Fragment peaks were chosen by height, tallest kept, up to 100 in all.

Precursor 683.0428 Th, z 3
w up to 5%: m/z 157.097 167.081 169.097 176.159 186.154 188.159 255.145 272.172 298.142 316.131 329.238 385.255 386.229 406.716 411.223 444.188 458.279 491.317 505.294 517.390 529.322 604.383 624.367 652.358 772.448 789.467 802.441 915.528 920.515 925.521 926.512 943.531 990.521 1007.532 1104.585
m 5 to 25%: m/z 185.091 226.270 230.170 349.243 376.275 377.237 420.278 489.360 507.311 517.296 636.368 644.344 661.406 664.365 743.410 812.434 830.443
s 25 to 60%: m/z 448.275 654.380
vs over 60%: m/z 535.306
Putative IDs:
1. [TMT6plex]-VEADVSLPSMQGDLK[TMT6plex] | almost certain, 99%
Mods: a TMT 6/10/11-plex tag on the N-terminus and a TMT 6/10/11-plex tag on K15
Chemical formula: C83[13C]8H153N19[15N]2O29S
Calculated mass: 2046.1073 Da
Precursor mass error: -0.3 ppm
Intensity explained: 31%
Backbone bonds with an ion: 14 of 14
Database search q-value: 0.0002
From protein: Protein AHNAK2 (AHNAK2, Q8IVF2)
Observed mass: 2046.107 Da
Order not shown by the fragments: none
Fragment matches:
ion	m/z
y1 +K[TMT6plex]	376.275
y2 +L	489.360
y3 +D	604.383
y4 +G	661.406
y5 +Q	789.467
y6 +M	920.515
y7 +S	1007.532
y8 +P	1104.585
b1 +[TMT6plex]-V	329.238
b2 +E	458.279
b3 +A	529.322
b4 +D	644.344
b5 +V	743.410
b6 +S	830.443
b7 +L	943.531
y5-NH3	772.448
y5-H2O^2	386.229
y7-NH3	990.521
b6-H2O	812.434
b7-H2O	925.521
a7	915.528
internal-PSM	316.131
internal-PSMQ	444.188
intact tag	230.170

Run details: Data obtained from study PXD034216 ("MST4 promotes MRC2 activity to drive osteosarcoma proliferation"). Origin (species): Homo sapiens. Sample conditions: strain: SaOS-2; material: osteosarcoma cells; tmt mix: MST4 overexpression and empty vector control, three replicates each. The proteins had been digested by trypsin. The measurements used Orbitrap Fusion as the mass spectrometer and HCD for fragmentation.